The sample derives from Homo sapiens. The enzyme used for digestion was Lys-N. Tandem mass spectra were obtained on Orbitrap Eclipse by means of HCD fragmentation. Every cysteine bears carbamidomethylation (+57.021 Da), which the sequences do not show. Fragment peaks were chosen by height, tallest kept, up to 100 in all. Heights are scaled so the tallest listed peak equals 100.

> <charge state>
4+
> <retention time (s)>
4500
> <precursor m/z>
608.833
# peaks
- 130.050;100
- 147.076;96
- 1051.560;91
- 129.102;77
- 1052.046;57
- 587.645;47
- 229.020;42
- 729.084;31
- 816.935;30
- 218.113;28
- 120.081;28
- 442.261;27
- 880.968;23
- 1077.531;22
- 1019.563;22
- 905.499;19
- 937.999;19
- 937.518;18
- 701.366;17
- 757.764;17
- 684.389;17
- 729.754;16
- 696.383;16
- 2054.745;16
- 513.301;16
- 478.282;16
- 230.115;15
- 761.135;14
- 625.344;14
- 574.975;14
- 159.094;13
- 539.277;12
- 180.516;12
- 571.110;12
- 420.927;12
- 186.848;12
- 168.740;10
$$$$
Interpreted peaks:
y1-NH3	130.050
y1	147.076
b20^2	1051.560
b17^3	587.645
b16^2	816.935
y2	218.113
b8^2	442.261
b17^2	880.968
b18^2	937.518
b20^3	701.366
b14^2	684.389
b10^2	513.301
b18^3	625.344
Suggested sequence: KAPRM(ox)VLAAAGGVEHQQLLDLAQ [0.90]
Calculated monoisotopic mass: 2431.3006 Da; Share of listed intensity explained: 50%; From protein: Cytochrome b-c1 complex subunit 1, mitochondrial (UQCRC1, P31930); Position in protein: 225-247; Species: Homo sapiens; Precursor neutral mass: 2431.303 Da; Residues the ladder does not order: K1-A8, G11-E14, H15-Q16, L19-D20